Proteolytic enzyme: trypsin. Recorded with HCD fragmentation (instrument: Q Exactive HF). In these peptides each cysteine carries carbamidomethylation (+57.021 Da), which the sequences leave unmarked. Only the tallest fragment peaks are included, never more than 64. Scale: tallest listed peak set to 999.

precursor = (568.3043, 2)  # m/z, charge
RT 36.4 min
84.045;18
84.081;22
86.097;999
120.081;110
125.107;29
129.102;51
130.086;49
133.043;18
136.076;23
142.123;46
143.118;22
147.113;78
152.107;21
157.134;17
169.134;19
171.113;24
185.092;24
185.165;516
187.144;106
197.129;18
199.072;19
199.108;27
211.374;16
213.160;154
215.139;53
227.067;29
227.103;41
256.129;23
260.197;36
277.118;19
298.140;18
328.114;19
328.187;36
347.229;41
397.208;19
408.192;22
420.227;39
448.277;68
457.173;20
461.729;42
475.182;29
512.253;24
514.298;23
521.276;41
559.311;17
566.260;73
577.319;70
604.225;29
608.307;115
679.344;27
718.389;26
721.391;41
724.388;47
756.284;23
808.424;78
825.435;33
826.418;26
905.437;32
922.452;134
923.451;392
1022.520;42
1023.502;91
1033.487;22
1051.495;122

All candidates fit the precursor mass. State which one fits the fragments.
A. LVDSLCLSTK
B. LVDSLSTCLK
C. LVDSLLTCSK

B fits best. Matching b and y ions: 9 for A, 11 for B and 8 for C.

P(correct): 99%
Marked peaks: {"Imm-L/I": 86.097, "a2": 185.165, "y8": 923.451, "b2": 213.160, "y5": 608.307, "y7": 808.424, "y1": 147.113, "y1-H2O": 129.102, "y1-NH3": 130.086, "y9": 1022.520, "y4": 521.276, "y6": 721.391, "y3": 420.227, "y2": 260.197, "b3": 328.187, "y8-H2O": 905.437, "Imm-K-NH3": 84.081, "b4-H2O": 397.208, "Imm-C(cam)": 133.043}
Another precursor seems to contribute: TTATTTAPEFISACTK [z=3] - y3 408.192, y5 566.260, y6 679.344, y7 826.418